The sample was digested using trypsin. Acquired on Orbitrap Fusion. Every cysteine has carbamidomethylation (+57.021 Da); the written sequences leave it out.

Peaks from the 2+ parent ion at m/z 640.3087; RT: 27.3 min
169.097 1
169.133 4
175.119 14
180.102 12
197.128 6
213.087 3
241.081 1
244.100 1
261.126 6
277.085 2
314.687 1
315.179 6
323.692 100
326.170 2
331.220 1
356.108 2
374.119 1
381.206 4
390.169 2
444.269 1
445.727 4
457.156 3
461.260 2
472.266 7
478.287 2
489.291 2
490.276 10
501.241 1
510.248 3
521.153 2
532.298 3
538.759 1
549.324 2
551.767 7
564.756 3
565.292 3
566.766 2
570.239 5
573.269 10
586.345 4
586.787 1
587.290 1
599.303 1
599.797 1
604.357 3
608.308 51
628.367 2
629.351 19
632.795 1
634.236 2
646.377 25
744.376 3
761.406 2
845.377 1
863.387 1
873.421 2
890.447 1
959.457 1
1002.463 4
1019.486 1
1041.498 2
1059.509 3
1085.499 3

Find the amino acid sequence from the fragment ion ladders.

With a charge of 2+, the precursor at m/z 640.3087 amounts to 1278.603 Da as a neutral molecule.

Reading the y ions from the C-terminus, with water plus a proton (19.018) as the start:
y1 175.119: +156.101 = R
y2 331.220: +156.101 = R
y3 478.287: +147.067 = F
y4 549.324: +71.037 = A
y5 646.377: +97.053 = P
y6 761.406: +115.029 = D
y7 890.447: +129.041 = E
y8 1019.486: +129.039 = E
Delta (MH+ - last y): 260.12 = a gap, perhaps L/I + M(+15.99), or P + Y

Reading the b ions from the N-terminus, with a proton (1.007) as the start:
b2 261.126: +260.119 = a gap, perhaps L/I + M(+15.99), or P + Y
b3 390.169: +129.043 = E
b5 634.236: +244.067 = a gap, perhaps D + E

Sequence with mass gaps: [260.119]EEDPAFRR.

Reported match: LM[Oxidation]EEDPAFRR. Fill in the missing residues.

260.119: LM[Oxidation], 260.119 by calculation
Its calculated mass is 1278.603 Da, and the precursor gives 1278.603.

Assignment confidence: 99%
Ion assignments:
- 169.097: int. PA
- 175.119: y1
- 197.128: b2-CH4SO
- 213.087: int. DP
- 261.126: b2
- 277.085: int. M[Oxidation]E
- 315.179: y5-NH3^2
- 323.692: y5^2
- 326.170: b3-CH4SO
- 331.220: y2
- 356.108: int. EED-H2O
- 374.119: int. EED
- 381.206: y6^2
- 390.169: b3
- 445.727: y7^2
- 461.260: y3-NH3
- 472.266: int. PAFR
- 478.287: y3
- 501.241: y8-H2O^2
- 510.248: y8^2
- 521.153: int. M[Oxidation]EED
- 532.298: y4-NH3
- 549.324: y4
- 570.239: b5-CH4SO
- 608.308: parent-CH4SO^2
- 629.351: y5-NH3
- 634.236: b5
- 646.377: y5
- 744.376: y6-NH3
- 761.406: y6
- 873.421: y7-NH3
- 890.447: y7
- 1002.463: y8-NH3
- 1019.486: y8
- 1041.498: b9-CH4SO